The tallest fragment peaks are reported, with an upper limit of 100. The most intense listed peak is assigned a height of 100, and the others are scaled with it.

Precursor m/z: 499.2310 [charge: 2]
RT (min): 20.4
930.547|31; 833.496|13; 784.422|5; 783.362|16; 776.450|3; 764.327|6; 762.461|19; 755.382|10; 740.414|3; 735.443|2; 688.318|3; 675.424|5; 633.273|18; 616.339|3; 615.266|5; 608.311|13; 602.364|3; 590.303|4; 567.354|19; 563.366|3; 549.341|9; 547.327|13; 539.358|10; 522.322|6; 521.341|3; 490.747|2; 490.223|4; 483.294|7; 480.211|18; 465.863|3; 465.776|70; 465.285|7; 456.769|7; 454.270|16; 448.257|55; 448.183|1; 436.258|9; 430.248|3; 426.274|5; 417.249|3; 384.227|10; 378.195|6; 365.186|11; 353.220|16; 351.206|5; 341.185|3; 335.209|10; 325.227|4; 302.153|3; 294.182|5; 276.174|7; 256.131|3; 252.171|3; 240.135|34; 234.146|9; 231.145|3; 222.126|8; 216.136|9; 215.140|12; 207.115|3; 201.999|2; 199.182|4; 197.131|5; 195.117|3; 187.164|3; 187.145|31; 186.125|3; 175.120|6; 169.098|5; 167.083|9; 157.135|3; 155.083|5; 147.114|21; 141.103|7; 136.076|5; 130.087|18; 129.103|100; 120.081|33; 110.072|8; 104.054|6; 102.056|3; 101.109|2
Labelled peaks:
y1 +K 147.114
y2 +S 234.146
y3 +M 365.186
y4 +D 480.211
y5 +K 608.311
y6 +F 755.382
y6(2+) 378.195
b5 633.273
y1-18 129.103
y1-17 130.087
y2-18 216.136
y5-18 590.303
b5-18 615.266
parent-18(2+) 490.223
immonium K 101.109
immonium M 104.054
immonium F 120.081
Candidate peptides:
1. (pyro)-QMFKDMSK, probability 0.99
Modified residues: cyclisation to pyroglutamate on the N-terminus
Bonds covered: 6 of 7
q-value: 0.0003
Protein match: Ferritin-related protein (DEACI_2402, A0A8S0WP70)
Neutral mass: 996.447 Da
Residues the ladder does not order: Q1-M2

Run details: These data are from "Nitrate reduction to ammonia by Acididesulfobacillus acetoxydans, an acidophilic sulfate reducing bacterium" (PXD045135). The sample originates from Acididesulfobacillus acetoxydans. The sample: strain: DSM 29876; material: cells; medium: anoxic basal medium with glycerol and yeast extract; time: mid-exponential phase; treatment: sulfate as electron acceptor (20 mM sulfate). Cleavage enzyme: trypsin. Peptides were fragmented with HCD and the spectra were recorded on Orbitrap Exploris 480.